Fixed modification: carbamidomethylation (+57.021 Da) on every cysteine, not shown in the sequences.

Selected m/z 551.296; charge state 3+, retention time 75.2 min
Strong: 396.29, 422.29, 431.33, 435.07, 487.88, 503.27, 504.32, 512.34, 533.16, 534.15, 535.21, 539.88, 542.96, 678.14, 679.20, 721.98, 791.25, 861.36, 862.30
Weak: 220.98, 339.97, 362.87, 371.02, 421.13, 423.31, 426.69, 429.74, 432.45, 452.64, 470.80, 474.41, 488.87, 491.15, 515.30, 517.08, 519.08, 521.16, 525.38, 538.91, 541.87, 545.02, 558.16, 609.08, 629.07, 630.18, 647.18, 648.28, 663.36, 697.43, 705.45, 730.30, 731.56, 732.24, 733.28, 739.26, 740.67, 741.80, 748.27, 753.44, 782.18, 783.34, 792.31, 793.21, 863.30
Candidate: KYELLTIIQDMER [0.99]
Modifications: none
Calculated mass: 1650.8651 Da
Matched intensity: 46%
Cleavages seen: 8 of 12
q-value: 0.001
Precursor neutral mass: 1650.866 Da
Order not shown by the fragments: K1-E3, Q9-D10, M11-E12
Marked peaks:
435.07  y3
678.14  y5
791.25  y6
396.29  y6^2+
452.64  y7^2+
503.27  y8^2+
421.13  b3
534.15  b4
647.18  b5
748.27  b6
861.36  b7
431.33  b7^2+
487.88  b8^2+
739.26  b12^2+
422.29  b7-H2O^2+
730.30  b6-H2O or b12-H2O^2+
679.20  y5 13C
792.31  y6 13C

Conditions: The protease here was trypsin. Peptide fragmentation: CID. Fragments were measured at unit resolution, so match them within 0.5 m/z.